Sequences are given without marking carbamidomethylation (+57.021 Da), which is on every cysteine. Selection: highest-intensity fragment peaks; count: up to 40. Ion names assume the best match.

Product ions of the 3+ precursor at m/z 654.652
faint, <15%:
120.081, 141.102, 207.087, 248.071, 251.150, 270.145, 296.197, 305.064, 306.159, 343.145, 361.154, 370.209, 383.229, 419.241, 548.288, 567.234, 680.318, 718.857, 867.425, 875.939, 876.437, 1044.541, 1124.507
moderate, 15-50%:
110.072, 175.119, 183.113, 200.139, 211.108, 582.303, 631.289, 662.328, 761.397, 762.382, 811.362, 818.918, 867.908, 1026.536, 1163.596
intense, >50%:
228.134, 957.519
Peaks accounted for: y1 at 175.119; y2 at 306.159; y3 at 419.241; y4 at 548.288; y5 at 662.328; y6 at 761.397; y8 at 957.519; y9 at 1124.507; y10++ at 631.289; y13++ at 811.362; y14++ at 867.908; b2 at 228.134; y9-H3PO4 at 1026.536; y10-H3PO4 at 1163.596; y10-H3PO4++ at 582.303; y12-H3PO4++ at 718.857; y13-H3PO4++ at 762.382; y14-H3PO4++ at 818.918; y15-H3PO4++ at 875.939; b2-NH3 at 211.108; a2 at 200.139; int SC at 248.071; int IH at 251.150; int PVV at 296.197; int HS(+79.97) at 305.064; int LSC-H2O at 343.145; int LSC at 361.154; immonium H at 110.072; y15-H3PO4++ isotope at 876.437
Putative peptide: LNLSCIHS(+79.97)PVVNELMR, 99%
Monoisotopic mass: 1960.9264 Da
Cleavages seen: 11 of 15
From protein: Nucleolar protein 58 (NOP58, Q9Y2X3)
Residues: 102-117
Neutral mass: 1960.934 Da

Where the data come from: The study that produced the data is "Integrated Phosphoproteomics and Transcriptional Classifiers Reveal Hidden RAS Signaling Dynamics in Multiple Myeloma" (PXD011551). Origin (species): Homo sapiens. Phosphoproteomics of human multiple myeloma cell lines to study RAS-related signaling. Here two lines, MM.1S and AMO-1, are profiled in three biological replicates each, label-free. Sample details: health: multiple myeloma; strain: AMO-1; extract: phosphopeptide enrichment (Fe3+-IMAC). Cleavage enzyme: trypsin. Peptides were fragmented with HCD and the spectra were recorded on Q Exactive Plus.